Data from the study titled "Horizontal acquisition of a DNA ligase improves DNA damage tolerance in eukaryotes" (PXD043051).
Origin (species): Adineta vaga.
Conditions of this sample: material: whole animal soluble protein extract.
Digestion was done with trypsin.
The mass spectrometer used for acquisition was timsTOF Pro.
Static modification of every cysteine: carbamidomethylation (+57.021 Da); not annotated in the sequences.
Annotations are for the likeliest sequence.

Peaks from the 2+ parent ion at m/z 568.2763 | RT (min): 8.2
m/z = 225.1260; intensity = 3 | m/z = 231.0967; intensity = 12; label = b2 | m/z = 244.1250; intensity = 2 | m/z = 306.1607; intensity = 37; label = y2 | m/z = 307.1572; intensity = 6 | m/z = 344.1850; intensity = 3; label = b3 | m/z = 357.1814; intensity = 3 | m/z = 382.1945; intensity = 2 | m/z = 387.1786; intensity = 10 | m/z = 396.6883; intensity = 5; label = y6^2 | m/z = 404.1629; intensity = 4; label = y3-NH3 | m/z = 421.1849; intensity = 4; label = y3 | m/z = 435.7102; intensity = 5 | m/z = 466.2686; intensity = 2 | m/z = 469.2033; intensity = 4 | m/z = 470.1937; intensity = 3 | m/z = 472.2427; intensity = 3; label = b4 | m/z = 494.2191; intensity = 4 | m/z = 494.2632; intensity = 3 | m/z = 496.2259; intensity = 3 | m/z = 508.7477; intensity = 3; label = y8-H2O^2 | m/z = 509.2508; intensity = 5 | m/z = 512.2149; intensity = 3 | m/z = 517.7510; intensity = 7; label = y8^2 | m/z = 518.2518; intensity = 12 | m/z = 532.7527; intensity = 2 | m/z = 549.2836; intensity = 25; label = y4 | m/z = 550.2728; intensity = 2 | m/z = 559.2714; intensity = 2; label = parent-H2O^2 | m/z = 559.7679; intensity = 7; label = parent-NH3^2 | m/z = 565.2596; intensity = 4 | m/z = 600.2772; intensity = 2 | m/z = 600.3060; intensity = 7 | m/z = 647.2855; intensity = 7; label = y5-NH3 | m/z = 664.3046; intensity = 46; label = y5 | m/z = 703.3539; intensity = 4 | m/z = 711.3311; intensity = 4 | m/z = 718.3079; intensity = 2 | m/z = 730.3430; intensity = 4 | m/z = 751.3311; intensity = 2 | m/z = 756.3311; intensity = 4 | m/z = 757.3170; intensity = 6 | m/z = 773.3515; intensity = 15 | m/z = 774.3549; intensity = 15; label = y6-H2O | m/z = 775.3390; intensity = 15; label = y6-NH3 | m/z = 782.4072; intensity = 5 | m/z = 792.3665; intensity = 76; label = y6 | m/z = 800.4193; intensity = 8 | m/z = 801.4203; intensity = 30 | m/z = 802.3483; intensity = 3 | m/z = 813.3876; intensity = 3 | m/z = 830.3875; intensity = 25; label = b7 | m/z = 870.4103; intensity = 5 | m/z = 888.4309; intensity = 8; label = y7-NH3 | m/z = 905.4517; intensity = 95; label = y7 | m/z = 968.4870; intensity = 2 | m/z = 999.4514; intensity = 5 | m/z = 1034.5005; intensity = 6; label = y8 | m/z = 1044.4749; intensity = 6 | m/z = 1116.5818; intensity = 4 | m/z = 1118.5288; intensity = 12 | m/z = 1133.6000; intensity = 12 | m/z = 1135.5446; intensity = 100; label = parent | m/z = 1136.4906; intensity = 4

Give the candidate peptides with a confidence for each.
TELQDKDMR
Posterior probability: 99%

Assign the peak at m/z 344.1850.
The ion observed at m/z 344.1850 is b3. It represents the first 3 residues (TEL), charge 1+.